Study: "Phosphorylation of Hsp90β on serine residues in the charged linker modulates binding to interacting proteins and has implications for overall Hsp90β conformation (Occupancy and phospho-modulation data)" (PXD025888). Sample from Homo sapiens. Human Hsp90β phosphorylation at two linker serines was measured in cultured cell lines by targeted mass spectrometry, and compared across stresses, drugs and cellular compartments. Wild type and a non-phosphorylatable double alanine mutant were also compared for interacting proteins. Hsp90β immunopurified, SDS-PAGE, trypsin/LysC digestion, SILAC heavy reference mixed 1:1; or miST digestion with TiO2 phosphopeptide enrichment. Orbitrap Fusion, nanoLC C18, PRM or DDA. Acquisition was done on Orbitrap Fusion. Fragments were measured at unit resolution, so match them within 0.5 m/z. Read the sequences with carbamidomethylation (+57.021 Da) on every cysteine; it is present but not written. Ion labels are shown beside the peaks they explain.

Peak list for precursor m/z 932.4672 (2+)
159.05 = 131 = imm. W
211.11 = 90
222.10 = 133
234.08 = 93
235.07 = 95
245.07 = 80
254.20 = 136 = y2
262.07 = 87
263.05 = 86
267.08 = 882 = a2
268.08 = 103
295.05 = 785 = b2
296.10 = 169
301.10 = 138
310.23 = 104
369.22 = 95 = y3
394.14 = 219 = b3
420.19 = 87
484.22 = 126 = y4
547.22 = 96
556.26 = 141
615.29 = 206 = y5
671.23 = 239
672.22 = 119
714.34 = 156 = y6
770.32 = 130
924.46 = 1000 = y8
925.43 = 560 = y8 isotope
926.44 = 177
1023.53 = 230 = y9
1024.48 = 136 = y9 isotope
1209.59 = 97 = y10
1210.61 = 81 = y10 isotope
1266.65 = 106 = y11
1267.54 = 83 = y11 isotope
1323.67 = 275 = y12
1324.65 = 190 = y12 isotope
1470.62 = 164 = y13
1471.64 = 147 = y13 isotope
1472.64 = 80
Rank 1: MYVFGGWVPLVMDDVK(+8.01) [99%]
Monoisotopic mass: 1862.9190 Da | Explained intensity: 72% | Organism: Homo sapiens